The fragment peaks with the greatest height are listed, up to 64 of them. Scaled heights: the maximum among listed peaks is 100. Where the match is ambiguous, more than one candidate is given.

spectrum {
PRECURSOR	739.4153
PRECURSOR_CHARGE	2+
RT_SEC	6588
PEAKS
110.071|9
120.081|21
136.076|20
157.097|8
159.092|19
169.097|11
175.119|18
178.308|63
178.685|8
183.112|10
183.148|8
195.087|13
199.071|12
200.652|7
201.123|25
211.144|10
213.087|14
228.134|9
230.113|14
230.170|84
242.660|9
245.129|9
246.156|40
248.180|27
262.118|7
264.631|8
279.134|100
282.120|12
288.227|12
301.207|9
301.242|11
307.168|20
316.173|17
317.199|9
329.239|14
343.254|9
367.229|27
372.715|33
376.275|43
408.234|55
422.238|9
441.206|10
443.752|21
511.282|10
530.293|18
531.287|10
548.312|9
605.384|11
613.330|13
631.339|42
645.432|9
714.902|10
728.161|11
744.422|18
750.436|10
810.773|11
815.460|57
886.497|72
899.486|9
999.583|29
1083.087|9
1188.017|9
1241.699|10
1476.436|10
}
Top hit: (tmt)-HYTIAALLSPY
Chance of being right: 99%
Molecular formula: C68[13C]4H109N14[15N]O18
Monoisotopic mass: 1476.8180 Da
Matched intensity: 44%
Backbone bonds with an ion: 8 of 10
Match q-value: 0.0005
Precursor neutral mass: 1476.816 Da
Peptide ends: one end was not made by the enzyme
Fragment assignments: y(2) at 279.13 | b(1) at 367.23 | b(2) at 530.29 | b(3) at 631.34 | b(4) at 744.42 | b(5) at 815.46 | b(5)^2+ at 408.23 | b(6) at 886.50 | b(6)^2+ at 443.75 | b(7) at 999.58 | b(3)-18 at 613.33 | immonium H at 110.07 | immonium Y at 136.08 | intact tag at 230.17

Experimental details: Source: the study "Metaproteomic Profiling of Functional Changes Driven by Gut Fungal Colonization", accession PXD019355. Organism(s): Mus musculus. Recorded for this sample: material: jejunal tissue. The digestion used trypsin. Recorded with HCD fragmentation (instrument: Orbitrap Fusion Lumos).